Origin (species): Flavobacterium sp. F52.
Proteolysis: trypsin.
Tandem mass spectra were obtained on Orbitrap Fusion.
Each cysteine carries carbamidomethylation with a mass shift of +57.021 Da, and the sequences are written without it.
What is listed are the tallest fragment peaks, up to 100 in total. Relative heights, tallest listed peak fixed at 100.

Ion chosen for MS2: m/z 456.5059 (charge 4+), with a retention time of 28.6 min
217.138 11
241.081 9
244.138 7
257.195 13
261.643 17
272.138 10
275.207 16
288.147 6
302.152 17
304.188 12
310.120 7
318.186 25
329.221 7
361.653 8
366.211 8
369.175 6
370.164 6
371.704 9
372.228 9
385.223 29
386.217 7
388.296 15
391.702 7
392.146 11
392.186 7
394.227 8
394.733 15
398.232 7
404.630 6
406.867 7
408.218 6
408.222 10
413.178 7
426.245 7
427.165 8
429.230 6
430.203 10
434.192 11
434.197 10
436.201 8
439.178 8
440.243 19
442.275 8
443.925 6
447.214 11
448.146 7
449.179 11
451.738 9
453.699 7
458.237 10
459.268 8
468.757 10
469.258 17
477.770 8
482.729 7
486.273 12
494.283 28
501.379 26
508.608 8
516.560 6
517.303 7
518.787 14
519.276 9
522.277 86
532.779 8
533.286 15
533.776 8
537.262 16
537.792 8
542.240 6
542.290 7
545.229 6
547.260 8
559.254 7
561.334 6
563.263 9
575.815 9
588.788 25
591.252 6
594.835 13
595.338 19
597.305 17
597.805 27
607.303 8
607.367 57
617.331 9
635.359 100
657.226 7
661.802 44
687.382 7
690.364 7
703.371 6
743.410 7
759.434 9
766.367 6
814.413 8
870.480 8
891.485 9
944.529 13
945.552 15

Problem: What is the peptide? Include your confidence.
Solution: RDLHLPFGQEELIKK (probable)

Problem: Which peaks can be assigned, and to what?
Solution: 244.138 a2; 257.195 y2-H2O; 261.643 b4^2+; 272.138 b2; 275.207 y2; 302.152 int PFG; 318.186 b5^2+; 385.223 b3; 388.296 y3; 440.243 b7^2+; 468.757 b8^2+; 494.283 a4; 501.379 y4; 522.277 b4; 532.779 b9^2+; 537.792 y9-NH3^2+; 559.254 int PFGQE; 588.788 b10-NH3^2+; 594.835 y10^2+; 595.338 y10^2+ 13C; 597.305 b10^2+; 607.367 a5; 635.359 b5; 870.480 y7-NH3; 944.529 y8

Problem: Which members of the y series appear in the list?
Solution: y2, y3, y4, y8 and y10.

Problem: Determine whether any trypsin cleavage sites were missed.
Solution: The enzyme failed to cut after R1 and K14, giving a count of 2.